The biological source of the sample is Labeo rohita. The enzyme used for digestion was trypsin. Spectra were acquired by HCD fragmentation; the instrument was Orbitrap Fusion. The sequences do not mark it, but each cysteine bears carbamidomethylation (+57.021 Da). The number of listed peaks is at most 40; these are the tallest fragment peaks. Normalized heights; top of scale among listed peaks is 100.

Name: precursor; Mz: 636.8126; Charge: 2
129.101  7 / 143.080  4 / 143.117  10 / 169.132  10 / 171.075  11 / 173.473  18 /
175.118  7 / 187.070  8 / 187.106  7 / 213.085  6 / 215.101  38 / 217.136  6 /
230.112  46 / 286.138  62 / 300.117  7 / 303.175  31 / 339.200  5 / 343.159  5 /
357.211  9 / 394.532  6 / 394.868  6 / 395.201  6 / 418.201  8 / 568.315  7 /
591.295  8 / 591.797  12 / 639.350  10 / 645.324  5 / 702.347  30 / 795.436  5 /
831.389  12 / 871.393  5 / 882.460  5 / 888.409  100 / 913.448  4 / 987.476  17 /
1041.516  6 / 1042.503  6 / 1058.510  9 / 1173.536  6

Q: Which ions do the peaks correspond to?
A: 175.118 y1, 187.070 internal DA, 187.106 a2, 215.101 b2, 286.138 b3, 303.175 y2, 343.159 internal NID, 418.201 y3, 645.324 y5, 702.347 y6, 831.389 y7, 888.409 y8, 987.476 y9, 1058.510 y10, 1173.536 y11

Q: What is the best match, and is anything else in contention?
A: VDAVGEGNIDQR (prob. 99%)

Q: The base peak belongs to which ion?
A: Ion: y8. m/z: 888.409. Corresponds to the last 8 residues (GEGNIDQR), charge 1+.

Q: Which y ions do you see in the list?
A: y1, y2, y3, y5, y6, y7, y8, y9, y10 and y11.

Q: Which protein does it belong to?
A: Laminin subunit beta-2-like isoform X1 (ROHU_034846, A0A498L2K9), residues 1684 to 1695 (shared; other genes: 2).

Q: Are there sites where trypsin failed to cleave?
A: None were missed.